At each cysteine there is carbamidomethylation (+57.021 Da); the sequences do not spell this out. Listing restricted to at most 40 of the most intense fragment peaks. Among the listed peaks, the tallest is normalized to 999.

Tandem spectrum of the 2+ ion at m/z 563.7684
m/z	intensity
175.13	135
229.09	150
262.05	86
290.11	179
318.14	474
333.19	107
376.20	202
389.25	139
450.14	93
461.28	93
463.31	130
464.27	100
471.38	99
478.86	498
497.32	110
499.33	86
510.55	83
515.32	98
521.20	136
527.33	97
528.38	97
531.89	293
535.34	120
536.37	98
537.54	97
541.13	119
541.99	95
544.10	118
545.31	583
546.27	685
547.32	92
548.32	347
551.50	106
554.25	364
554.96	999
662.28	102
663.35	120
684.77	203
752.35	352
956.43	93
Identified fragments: 175.13 is y1, 262.05 is y2, 333.19 is y3, 461.28 is y4, 548.32 is y5, 752.35 is y7, 450.14 is y8^2, 956.43 is y9, 478.86 is y9^2, 535.34 is y10^2, 554.96 is parent-H2O^2
Possible identities:
#1 GLGM[+15.9949]GFSQASR	99%
Modifications: oxidation on M4
Chemical formula: C46H75N15O16S
Theoretical neutral mass: 1125.5237 Da
Precursor error: -1.3 ppm
Explained intensity: 36%
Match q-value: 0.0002
Precursor neutral mass: 1125.522 Da
Cleavage: one end was not made by the enzyme

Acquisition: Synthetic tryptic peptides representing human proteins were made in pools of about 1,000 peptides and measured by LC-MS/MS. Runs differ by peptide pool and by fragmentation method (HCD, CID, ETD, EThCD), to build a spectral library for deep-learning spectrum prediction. Sample details: run type: standard; material: synthetic tryptic peptide pool. Mass spectrometer: Orbitrap Fusion ETD. Fragmentation method: CID. Expect fragment mass errors of up to 0.5 m/z. The peptides are synthetic standards.